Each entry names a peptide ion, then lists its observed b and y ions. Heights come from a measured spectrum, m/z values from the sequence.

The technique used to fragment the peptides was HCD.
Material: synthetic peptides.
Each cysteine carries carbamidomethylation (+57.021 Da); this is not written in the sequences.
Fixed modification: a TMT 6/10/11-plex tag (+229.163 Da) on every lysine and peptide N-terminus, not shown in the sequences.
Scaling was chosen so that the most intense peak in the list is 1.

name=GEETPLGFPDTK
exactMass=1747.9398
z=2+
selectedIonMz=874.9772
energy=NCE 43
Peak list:
287.192   0.22 (b1); 376.276   0.32 (y1);
416.234   0.53 (b2); 477.323   1.00 (y2);
545.277   0.81 (b3); 592.350   0.07 (y3);
646.325   0.51 (b4); 689.403   0.61 (y4);
743.377   0.05 (b5); 836.472   0.08 (y5);
856.461   0.14 (b6); 893.493   0.13 (y6);
913.483   0.23 (b7); 1006.577   0.03 (y7);
1060.551   0.09 (b8); 1103.630   0.09 (y8);
1204.677   0.02 (y9); 1272.631   0.04 (b10)
$$$$

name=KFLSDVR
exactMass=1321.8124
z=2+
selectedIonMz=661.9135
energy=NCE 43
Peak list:
175.119   0.34 (y1); 274.187   1.00 (y2);
389.214   0.01 (y3); 525.323   0.12 (b5++);
587.428   0.10 (b1); 589.330   0.02 (y5);
734.497   0.04 (b2); 736.399   0.02 (y6);
847.581   0.02 (b3); 934.613   0.01 (b4);
1049.640   0.09 (b5)
$$$$

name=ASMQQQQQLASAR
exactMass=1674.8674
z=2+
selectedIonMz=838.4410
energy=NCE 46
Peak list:
175.119   0.97 (y1); 246.156   0.18 (y2);
301.207   0.73 (b1); 333.188   0.16 (y3);
388.239   1.00 (b2); 404.225   0.23 (y4);
517.309   0.16 (y5); 519.280   0.97 (b3);
645.368   0.12 (y6); 647.338   0.94 (b4);
773.426   0.10 (y7); 775.397   0.49 (b5);
901.485   0.08 (y8); 903.456   0.24 (b6);
1029.544   0.06 (y9); 1031.514   0.12 (b7);
1157.602   0.04 (y10); 1159.573   0.04 (b8);
1288.643   0.03 (y11); 1375.675   0.05 (y12)
$$$$

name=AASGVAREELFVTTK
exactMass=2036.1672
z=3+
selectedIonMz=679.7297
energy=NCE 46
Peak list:
301.207   0.58 (b1); 372.244   0.36 (b2);
376.276   0.76 (y1); 421.756   0.15 (b7++);
459.276   0.23 (b3); 477.323   0.57 (y2);
486.277   0.06 (b8++); 516.298   0.81 (b4);
550.799   0.32 (b9++); 578.371   0.67 (y3);
607.341   0.15 (b10++); 615.366   1.00 (b5);
677.440   0.30 (y4); 680.875   0.15 (b11++);
686.403   0.37 (b6); 730.409   0.05 (b12++);
824.508   0.15 (y5); 937.592   0.05 (y6);
1100.590   0.04 (b9); 1195.677   0.03 (y8)
$$$$

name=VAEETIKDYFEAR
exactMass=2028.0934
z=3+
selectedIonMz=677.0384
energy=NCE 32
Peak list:
175.119   0.33 (y1); 246.156   1.00 (y2);
329.239   0.17 (b1); 672.892   1.00 (b8++);
685.330   0.50 (y5); 754.424   0.17 (b9++);
827.958   0.17 (b10++); 850.938   0.33 (y12++);
892.480   0.83 (b11++); 927.998   0.33 (b12++)
$$$$

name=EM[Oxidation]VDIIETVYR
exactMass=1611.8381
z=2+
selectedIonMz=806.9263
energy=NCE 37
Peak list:
175.119   0.51 (y1); 338.182   0.10 (y2);
359.213   0.51 (b1); 437.251   0.09 (y3);
506.248   0.10 (b2); 538.298   0.53 (y4);
605.317   0.03 (b3); 667.341   0.11 (y5);
720.344   0.31 (b4); 780.425   0.17 (y6);
833.428   0.34 (b5); 893.509   1.00 (y7);
946.512   0.14 (b6); 1008.536   0.29 (y8);
1075.554   0.10 (b7); 1107.604   0.24 (y9);
1176.602   0.06 (b8); 1254.640   0.03 (y10);
1275.670   0.02 (b9); 1438.734   0.03 (b10)
$$$$